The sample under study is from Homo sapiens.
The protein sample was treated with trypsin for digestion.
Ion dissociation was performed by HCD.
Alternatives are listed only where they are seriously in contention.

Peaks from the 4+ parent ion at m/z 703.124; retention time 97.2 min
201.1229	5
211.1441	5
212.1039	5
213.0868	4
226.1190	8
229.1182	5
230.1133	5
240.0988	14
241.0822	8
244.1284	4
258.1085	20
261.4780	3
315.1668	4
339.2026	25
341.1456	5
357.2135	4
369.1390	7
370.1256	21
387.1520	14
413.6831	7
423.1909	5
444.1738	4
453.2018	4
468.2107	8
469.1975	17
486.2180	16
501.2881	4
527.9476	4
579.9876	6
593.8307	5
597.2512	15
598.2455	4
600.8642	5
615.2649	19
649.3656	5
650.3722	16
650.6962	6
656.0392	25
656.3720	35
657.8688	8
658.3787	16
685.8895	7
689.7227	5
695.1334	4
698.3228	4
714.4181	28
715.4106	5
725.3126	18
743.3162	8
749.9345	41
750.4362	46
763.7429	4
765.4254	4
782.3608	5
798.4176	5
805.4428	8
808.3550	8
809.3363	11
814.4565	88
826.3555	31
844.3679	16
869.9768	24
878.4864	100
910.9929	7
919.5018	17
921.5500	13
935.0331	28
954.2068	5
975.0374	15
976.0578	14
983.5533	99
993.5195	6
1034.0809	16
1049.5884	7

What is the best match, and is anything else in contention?
QEEVEQTPLQEALNQLMRQLQRK (prob. 99%)

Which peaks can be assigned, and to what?
657.8688 = y10²⁺, 714.4181 = y11²⁺ +L, 749.9345 = y12²⁺ +A, 814.4565 = y13²⁺ +E, 878.4864 = y14²⁺ +Q, 935.0331 = y15²⁺ +L, 983.5533 = y16²⁺ +P, 656.0392 = y16³⁺, 1034.0809 = y17²⁺ +T, 689.7227 = y17³⁺, 258.1085 = b2 +QE, 387.1520 = b3 +E, 486.2180 = b4 +V, 615.2649 = b5 +E, 743.3162 = b6 +Q, 844.3679 = b7 +T, 649.3656 = y10-NH3²⁺, 805.4428 = y13-H2O²⁺, 869.9768 = y14-NH3²⁺, 975.0374 = y16-NH3²⁺, 240.0988 = b2-H2O, 241.0822 = b2-NH3, 369.1390 = b3-H2O, 370.1256 = b3-NH3, 468.2107 = b4-H2O, 469.1975 = b4-NH3, 597.2512 = b5-H2O, 725.3126 = b6-H2O, 826.3555 = b7-H2O, 230.1133 = a2, 201.1229 = internal EV-CO, 211.1441 = internal PL, 229.1182 = internal EV, 339.2026 = internal PLQ, 656.3720 = y16³⁺ isotope, 750.4362 = y12²⁺ isotope

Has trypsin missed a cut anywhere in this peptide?
The number of missed sites is 2: after R18 and R22.

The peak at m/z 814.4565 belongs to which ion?
That's y13²⁺ at m/z 814.4565, in other words the last 13 residues (EALNQLMRQLQRK), charge 2+.

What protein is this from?
Bromodomain-containing protein 7 (BRD7, Q9NPI1), residues 128 to 150.